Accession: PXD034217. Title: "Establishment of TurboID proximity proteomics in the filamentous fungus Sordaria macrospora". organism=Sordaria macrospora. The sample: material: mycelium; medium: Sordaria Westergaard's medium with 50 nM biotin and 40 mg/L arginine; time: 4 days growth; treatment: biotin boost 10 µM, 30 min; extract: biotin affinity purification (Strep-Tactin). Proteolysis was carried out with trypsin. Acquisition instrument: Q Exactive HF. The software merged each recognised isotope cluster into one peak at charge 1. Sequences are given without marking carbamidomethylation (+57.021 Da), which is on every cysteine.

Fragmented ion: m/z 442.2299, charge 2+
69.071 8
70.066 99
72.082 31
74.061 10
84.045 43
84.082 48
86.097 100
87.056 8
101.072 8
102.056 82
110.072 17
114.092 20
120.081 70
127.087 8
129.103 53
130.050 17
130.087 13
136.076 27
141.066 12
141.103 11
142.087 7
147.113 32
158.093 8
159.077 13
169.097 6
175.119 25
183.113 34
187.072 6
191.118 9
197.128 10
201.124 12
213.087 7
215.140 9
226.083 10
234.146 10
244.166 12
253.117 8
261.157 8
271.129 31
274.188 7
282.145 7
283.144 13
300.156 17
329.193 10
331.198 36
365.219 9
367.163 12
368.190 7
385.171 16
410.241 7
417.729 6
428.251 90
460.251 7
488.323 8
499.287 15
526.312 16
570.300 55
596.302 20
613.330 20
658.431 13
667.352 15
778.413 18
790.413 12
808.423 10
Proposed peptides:
#1 [+27.9949]-LENAPPSK	very likely
Calculated monoisotopic mass: 882.4447 Da; Explained intensity: 56%; Bonds covered: 7 of 7; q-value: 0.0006; Source protein: Biotin carboxylase (SMACR_09567, A0A8S8ZG96); Residues: 31-38; Measured neutral mass: 882.445 Da; Stretches of unproven order: none
Peak annotations: 70.066 -> imm P | 84.045 -> imm E-H2O | 84.082 -> imm K-NH3 | 86.097 -> imm L/I | 87.056 -> imm N | 102.056 -> imm E | 114.092 -> a(1) | 129.103 -> y(1)-H2O | 130.087 -> y(1)-NH3 | 142.087 -> b(1) | 147.113 -> y(1) | 234.146 -> y(2) | 253.117 -> b(2)-H2O | 271.129 -> b(2) | 282.145 -> internal PPS | 331.198 -> y(3) | 367.163 -> b(3)-H2O | 385.171 -> b(3) | 410.241 -> y(4)-H2O | 428.251 -> y(4) | 499.287 -> y(5) | 596.302 -> y(6)-NH3 | 613.330 -> y(6)